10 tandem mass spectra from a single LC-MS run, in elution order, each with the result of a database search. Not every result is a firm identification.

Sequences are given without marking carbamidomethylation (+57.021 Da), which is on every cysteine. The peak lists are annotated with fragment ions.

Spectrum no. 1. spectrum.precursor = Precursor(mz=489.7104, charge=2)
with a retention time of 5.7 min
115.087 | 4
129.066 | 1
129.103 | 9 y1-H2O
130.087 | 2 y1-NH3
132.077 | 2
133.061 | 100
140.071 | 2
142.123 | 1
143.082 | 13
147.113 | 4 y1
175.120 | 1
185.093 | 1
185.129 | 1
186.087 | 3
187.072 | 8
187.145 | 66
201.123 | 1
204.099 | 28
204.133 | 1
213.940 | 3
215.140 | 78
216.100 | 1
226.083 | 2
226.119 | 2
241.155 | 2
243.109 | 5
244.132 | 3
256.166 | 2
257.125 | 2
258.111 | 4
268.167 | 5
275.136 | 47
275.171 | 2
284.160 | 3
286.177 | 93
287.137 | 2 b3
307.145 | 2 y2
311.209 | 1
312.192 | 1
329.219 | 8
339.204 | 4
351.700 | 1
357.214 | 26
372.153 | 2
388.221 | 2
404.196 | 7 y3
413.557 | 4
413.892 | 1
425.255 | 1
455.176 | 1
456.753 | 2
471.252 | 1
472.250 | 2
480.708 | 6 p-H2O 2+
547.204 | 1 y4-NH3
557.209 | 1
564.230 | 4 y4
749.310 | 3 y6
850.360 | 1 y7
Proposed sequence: QTGQCPCK
Probability: 0.90
PTMs: only the fixed ones
Explained intensity: 7%
Order not shown by the fragments: none

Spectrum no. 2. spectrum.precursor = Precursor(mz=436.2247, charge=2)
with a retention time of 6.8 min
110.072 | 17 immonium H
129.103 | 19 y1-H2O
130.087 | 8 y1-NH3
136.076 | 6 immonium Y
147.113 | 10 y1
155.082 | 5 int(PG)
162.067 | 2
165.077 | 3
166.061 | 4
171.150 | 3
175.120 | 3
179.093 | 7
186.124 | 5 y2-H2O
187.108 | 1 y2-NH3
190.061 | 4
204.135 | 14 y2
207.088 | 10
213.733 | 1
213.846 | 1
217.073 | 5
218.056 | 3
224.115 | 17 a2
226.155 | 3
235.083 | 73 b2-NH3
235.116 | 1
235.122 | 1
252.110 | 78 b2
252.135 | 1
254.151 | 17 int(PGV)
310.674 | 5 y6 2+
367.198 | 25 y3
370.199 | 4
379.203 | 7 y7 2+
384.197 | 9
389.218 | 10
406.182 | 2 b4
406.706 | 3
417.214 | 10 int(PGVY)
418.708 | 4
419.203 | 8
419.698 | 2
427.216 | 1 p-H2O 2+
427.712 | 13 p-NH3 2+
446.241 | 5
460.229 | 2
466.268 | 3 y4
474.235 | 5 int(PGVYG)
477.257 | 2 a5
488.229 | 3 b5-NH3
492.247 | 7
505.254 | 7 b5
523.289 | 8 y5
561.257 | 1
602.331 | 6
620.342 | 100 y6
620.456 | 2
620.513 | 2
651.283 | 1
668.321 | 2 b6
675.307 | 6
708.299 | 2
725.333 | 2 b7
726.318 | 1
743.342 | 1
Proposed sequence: NHPGVYGK
Probability: 0.99
PTMs: none
Explained intensity: 78%
Order not shown by the fragments: none

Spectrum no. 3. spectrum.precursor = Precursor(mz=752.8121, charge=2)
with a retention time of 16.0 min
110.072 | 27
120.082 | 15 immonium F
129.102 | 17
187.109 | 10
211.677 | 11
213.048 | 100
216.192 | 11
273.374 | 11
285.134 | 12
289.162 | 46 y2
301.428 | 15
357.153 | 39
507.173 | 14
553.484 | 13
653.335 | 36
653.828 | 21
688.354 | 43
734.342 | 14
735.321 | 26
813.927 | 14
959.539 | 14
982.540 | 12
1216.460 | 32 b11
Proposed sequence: EAADYSEESSFNR
Probability: 0.60
Could also be: anything else [0.40]

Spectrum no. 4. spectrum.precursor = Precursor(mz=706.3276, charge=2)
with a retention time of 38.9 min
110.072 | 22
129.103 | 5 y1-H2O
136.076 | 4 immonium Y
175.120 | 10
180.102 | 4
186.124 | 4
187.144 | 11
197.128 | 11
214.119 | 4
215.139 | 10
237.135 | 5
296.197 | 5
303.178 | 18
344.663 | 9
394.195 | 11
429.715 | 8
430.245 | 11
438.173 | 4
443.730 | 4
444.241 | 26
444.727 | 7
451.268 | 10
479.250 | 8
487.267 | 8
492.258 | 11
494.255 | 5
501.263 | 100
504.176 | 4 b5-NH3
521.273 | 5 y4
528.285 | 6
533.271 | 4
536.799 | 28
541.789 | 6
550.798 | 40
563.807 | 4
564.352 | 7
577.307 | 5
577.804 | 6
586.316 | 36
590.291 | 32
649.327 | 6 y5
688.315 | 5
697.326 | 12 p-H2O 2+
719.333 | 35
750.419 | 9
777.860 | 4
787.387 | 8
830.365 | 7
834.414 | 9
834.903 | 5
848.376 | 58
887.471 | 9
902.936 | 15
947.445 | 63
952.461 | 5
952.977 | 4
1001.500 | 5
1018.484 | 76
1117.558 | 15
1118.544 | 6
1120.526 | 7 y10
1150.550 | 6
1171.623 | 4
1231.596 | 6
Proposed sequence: QYGGDEIQTSWK
Probability: 0.90
PTMs: none
Explained intensity: 5%
Order not shown by the fragments: Q1-Y2, G3-I7, T9-K12
Probably co-isolated: LTVHLGEHNVAVEEGTEQR [z=3] - y1 = 175.12, b2 = 215.14, y2 = 303.18, b4 = 451.27, y4 = 533.27, b5 = 564.35, y5 = 590.29, y6 = 719.33, b7 = 750.42, y7 = 848.38, b8 = 887.47, y8 = 947.45, y9 = 1018.48, b11 = 1171.62, y11 = 1231.60

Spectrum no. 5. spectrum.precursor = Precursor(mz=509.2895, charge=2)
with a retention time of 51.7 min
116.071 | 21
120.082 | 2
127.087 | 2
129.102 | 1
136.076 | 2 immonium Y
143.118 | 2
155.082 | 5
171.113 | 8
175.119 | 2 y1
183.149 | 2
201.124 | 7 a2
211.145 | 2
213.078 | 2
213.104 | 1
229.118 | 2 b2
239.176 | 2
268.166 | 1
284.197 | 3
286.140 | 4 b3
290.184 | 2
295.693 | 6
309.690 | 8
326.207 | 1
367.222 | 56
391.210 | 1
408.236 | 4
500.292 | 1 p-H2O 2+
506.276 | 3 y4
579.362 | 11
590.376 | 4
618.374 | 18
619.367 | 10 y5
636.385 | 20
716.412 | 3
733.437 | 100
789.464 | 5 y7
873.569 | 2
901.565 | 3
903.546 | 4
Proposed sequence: DIGIIAPYR
Probability: 0.90
PTMs: none
Explained intensity: 11%
Order not shown by the fragments: D1-I2, A6-Y8

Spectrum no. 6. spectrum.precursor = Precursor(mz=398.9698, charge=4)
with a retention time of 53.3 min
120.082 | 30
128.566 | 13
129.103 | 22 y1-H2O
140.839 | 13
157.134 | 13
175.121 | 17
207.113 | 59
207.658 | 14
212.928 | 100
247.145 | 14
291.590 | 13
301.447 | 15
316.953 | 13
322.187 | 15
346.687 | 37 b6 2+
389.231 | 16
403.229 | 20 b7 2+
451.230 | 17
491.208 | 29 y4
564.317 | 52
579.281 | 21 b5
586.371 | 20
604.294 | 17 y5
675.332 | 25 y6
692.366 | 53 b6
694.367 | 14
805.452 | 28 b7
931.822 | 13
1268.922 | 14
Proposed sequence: RHPMGLIIALDDNK
Probability: 0.90
PTMs: none
Explained intensity: 35%
Order not shown by the fragments: R1-G5, D11-K14

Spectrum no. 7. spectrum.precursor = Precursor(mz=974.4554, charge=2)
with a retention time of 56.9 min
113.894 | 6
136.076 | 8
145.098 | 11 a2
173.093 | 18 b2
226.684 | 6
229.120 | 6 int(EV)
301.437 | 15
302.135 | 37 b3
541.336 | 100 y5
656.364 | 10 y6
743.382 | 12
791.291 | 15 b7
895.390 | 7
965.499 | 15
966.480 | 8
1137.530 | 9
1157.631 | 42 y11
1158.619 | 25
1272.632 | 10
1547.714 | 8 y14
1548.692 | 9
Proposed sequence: TAEVDCDPGFISDPPSIK
Probability: 0.90
PTMs: only the fixed ones
Explained intensity: 66%
Order not shown by the fragments: T1-A2, D5-D7, P8-S12, P14-K18

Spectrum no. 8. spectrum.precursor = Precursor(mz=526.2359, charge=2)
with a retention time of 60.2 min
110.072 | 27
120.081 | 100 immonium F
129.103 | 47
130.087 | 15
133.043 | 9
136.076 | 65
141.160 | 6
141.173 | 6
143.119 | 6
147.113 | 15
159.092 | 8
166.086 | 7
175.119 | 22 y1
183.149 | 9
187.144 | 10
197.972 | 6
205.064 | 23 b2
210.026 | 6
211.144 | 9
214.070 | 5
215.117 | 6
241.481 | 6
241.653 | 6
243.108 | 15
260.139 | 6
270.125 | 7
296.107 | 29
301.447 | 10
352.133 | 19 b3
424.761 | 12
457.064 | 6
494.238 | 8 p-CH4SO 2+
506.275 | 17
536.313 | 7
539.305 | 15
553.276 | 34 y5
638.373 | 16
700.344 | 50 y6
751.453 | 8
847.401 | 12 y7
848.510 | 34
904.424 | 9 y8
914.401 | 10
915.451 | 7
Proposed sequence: M(ox)GFFGFSSR
Probability: 0.99
PTMs: oxidation on M1
Explained intensity: 37%
Order not shown by the fragments: G5-S8

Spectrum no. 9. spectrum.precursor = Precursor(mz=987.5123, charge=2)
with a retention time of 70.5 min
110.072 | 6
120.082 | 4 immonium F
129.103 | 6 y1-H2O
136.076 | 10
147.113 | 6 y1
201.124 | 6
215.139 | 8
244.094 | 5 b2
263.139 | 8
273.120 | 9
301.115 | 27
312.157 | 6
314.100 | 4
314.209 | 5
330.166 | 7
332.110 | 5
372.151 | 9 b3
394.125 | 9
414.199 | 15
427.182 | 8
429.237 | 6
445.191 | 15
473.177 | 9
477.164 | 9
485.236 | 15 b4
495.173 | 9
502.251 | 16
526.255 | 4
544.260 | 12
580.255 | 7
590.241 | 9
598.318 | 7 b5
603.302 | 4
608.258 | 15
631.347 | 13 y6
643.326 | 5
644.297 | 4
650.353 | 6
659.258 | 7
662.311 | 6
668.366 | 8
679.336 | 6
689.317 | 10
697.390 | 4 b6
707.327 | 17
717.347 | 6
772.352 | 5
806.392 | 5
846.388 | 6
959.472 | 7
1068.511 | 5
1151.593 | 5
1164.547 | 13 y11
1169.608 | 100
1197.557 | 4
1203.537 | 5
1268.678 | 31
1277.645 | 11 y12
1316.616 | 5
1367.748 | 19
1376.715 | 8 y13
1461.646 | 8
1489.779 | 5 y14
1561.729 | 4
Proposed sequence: DQQLLVLGEAFEPGSDKK
Probability: 0.90
PTMs: none
Explained intensity: 17%
Order not shown by the fragments: D1-Q2, G8-E12, P13-K17

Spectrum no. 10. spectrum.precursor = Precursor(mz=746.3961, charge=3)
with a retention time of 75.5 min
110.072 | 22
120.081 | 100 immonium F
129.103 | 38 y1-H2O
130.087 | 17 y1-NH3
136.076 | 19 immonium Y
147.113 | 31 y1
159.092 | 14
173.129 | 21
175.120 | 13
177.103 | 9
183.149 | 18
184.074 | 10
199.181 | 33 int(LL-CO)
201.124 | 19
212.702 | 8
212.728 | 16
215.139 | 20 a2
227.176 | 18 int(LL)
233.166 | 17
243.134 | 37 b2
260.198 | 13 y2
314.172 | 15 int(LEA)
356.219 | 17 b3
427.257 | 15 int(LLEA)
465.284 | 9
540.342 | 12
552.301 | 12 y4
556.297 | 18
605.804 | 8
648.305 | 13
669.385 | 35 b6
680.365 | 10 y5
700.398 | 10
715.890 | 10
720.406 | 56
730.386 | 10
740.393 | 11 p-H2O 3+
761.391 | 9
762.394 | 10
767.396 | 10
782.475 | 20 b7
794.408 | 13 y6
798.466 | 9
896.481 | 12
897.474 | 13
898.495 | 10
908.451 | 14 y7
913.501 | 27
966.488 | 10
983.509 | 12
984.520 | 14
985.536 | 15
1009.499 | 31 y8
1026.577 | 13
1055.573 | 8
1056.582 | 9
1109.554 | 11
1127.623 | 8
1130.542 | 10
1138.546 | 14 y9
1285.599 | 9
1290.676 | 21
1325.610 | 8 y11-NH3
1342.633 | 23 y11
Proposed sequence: IELLEAIIGFETNNQYEIK
Probability: 0.99
PTMs: none
Explained intensity: 51%
Order not shown by the fragments: I1-E2, L4-A6, G9-F10, Y16-E17

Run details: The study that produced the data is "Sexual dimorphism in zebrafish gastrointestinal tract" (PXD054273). The sample was sourced from Danio rerio. Sample conditions: material: gastrointestinal tract. Digestion: trypsin. The measurements used Q Exactive HF as the mass spectrometer and HCD for fragmentation.